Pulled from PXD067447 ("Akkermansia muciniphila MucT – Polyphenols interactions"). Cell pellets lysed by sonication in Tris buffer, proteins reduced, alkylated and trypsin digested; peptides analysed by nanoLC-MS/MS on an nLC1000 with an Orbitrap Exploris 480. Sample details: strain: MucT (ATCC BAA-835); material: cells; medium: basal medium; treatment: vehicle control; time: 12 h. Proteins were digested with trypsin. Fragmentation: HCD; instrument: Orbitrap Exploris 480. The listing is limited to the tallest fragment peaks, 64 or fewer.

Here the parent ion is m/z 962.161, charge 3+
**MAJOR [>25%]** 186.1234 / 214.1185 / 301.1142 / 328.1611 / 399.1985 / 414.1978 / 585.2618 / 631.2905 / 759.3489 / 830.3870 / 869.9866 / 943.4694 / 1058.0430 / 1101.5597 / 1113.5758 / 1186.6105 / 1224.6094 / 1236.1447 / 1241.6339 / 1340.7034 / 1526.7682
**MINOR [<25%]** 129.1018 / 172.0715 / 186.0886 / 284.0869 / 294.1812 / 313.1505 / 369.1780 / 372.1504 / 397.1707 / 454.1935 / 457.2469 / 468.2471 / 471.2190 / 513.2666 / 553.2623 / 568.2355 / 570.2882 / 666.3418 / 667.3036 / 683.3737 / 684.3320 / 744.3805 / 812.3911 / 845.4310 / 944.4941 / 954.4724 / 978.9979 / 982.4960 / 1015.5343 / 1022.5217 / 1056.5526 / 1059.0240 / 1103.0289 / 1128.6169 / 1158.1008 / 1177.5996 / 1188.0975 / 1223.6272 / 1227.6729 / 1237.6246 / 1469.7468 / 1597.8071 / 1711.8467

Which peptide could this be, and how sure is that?
GNELVGLSASCDPSAQKVLAVTHTMISR
Assignment confidence: almost certain
Runners-up: none in contention

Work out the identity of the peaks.
b2 at 172.0715 | b3-NH3 at 284.0869 | b3 at 301.1142 | b4-NH3 at 397.1707 | b4 at 414.1978 | b5 at 513.2666 | b6-NH3 at 553.2623 | b6 at 570.2882 | b7-NH3 at 666.3418 | b7 at 683.3737 | y6 at 744.3805 | y7 at 845.4310 | y16++ at 869.9866 | y8 at 944.4941 | y18++ at 978.9979 | y9 at 1015.5343 | y19++ at 1022.5217 | y20++ at 1058.0430 | y21++ at 1101.5597 | y10 at 1128.6169 | y22++ at 1158.1008 | y23-H2O++ at 1177.5996 | y23++ at 1186.6105 | y11 at 1227.6729 | y24++ at 1236.1447